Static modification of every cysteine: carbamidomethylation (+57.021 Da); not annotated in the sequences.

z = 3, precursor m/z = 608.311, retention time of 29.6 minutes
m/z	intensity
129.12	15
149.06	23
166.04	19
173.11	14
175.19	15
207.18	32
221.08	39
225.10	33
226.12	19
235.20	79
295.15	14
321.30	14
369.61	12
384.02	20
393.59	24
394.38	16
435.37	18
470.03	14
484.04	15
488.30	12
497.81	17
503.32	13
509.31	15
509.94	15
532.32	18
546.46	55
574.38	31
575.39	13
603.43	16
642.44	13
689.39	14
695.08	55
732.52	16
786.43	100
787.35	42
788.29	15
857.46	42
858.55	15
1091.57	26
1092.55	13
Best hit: ISPHPSIPHAPDAEAQR, 99%
Modifications: none
Theoretical neutral mass: 1821.9122 Da
Intensity explained: 55%
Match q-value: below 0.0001
From protein: NAD-specific glutamate dehydrogenase (gdh, A0R1C2)
Location: 579-595
Organism: Mycolicibacterium smegmatis
Measured neutral mass: 1821.911 Da
Order not shown by the fragments: I1-P3, S6-I7, E14-Q16
Marked peaks: 173.11 = a2, 175.19 = y1, 435.37 = b4, 484.04 = b9²⁺ or b14³⁺, 497.81 = y9²⁺, 503.32 = y4, 509.31 = y14³⁺, 532.32 = b5, 546.46 = y10²⁺, 574.38 = y5, 575.39 = y5 isotope, 689.39 = y6, 695.08 = y13²⁺, 732.52 = b7, 786.43 = y7, 787.35 = y7 isotope, 857.46 = y8, 858.55 = y8 isotope, 1091.57 = y10, 1092.55 = y10 isotope

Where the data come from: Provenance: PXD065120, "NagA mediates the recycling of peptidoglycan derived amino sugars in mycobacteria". The sample material stems from Mycolicibacterium smegmatis. Conditions of this sample: material: whole cells; medium: Middlebrook 7H9; time: mid-exponential phase (OD600 0.8); genotype: wild type. Proteins were subjected to digestion with trypsin. The measurements were made on Orbitrap Fusion. Fragment masses are of low resolution, good to about 0.5 m/z.